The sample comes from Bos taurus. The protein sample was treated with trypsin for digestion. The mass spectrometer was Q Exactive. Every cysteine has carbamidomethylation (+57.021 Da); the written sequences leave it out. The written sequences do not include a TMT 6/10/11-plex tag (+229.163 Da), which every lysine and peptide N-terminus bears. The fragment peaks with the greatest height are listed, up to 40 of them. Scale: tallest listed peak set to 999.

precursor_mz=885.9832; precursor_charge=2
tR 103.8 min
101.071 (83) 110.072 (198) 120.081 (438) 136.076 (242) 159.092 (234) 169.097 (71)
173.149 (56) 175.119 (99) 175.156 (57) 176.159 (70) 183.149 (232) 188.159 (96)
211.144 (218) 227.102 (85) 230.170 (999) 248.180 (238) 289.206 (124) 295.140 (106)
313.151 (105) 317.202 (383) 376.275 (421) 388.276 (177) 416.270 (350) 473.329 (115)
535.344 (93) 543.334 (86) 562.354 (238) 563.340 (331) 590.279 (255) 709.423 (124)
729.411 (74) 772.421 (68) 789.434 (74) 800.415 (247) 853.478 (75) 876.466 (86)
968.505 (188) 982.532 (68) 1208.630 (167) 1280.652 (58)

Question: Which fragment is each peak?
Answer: 120.08 -> F immonium; 159.09 -> W immonium; 227.10 -> internal PE; 230.17 -> intact tag; 289.21 -> a1+; 317.20 -> b1+; 376.28 -> y1+; 388.28 -> a2+; 416.27 -> b2+; 535.34 -> a3+; 562.35 -> y2+; 563.34 -> b3+; 709.42 -> y3+; 789.43 -> b5+; 876.47 -> b6+; 982.53 -> y5+; 1208.63 -> y7+

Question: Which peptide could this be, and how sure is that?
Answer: SVFPESWFWK
Estimated probability: 99%
Could also be: nothing close

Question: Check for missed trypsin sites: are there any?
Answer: Zero missed sites.

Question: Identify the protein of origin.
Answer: Complement C3 (LOC528040, E1B805), residues 769 to 778.

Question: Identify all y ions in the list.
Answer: y1, y2, y3, y5 and y7.

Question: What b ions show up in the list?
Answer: b1, b2, b3, b5 and b6.